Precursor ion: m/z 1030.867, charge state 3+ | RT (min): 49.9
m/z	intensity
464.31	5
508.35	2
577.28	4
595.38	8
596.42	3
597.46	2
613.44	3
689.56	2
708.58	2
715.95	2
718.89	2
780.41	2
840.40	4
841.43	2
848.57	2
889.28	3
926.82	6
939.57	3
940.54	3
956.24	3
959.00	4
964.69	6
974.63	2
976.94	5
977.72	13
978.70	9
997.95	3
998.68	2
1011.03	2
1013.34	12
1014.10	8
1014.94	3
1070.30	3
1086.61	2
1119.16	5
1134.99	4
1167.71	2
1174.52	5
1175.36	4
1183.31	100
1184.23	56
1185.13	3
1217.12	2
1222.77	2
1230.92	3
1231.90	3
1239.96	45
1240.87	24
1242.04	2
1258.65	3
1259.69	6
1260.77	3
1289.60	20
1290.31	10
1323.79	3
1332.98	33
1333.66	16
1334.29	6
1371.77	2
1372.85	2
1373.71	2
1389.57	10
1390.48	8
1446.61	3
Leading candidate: VTIISVIPSIDTGVC[Carbamidomethyl]DAQTRRFNEEAAK [highly likely, 90%]
Mods: carbamidomethylation on C15
Monoisotopic mass: 3089.5815 Da
Explained intensity: 43%
Backbone bonds with an ion: 6 of 27
From protein: Thiol peroxidase (tpx, P80864)
Protein positions: 46-73
Stretches of unproven order: V1-I3, P8-V14, C15-K28
Identified fragments:
y(21)++	1183.31
y(22)++ or b(12)	1239.96
y(24)++	1332.98
y(23)++	1289.60
y(25)++	1389.57
b(6)-H2O	595.38
b(6)	613.44
b(6)-H2O isotope	596.42
y(14)++	848.57

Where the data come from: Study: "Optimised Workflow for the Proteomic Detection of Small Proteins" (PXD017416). The analysed material came from Bacillus subtilis subsp. subtilis str. 168. Experimental condition: strain: 168 trp+; material: cells (intracellular proteins); extract: Lys-C digest; method: LTQ Orbitrap Elite, CID. The spectra were recorded with CID fragmentation. Low-resolution MS/MS; allow 0.5 m/z on fragment masses.